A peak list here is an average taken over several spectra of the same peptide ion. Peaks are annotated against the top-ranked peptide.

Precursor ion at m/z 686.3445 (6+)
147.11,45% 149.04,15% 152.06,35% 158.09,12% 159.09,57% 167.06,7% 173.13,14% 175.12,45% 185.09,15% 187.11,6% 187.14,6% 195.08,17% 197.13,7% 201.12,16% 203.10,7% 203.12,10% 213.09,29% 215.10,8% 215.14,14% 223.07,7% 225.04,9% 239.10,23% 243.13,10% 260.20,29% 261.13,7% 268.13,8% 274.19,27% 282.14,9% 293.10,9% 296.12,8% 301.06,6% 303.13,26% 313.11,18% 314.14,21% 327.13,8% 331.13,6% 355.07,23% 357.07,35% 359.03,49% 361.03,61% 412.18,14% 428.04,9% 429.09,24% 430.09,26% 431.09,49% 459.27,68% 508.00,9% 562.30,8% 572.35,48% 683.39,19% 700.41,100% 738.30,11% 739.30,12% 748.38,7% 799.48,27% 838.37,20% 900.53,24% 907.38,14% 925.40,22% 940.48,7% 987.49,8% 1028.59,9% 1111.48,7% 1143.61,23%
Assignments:
y1 +R: 175.12
y2 +V: 274.19
y4 +GQ: 459.27
y5 +L: 572.35
y6 +Q: 700.41
y7 +V: 799.48
y8 +T: 900.53
y9 +Q: 1028.59
y10 +D: 1143.61
y19 2+: 987.49
y1-NH3: 158.09
y6-NH3: 683.39
b2-H2O: 213.09
b3-H2O: 314.14
a2: 203.10
internal DAGS: 331.13
Putative peptide: ETTPTTVNGGTVHFKGEVVNAAC[Carbamidomethyl]AVDAGSVDQTVQLGQVR, 90%
Theoretical neutral mass: 4112.0233 Da | Backbone bonds with an ion: 10 of 39 | Order not fixed by the main ion series: E1-A21, A22-V30, G37-Q38

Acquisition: Organism(s): Escherichia coli. Fragmentation was carried out by HCD.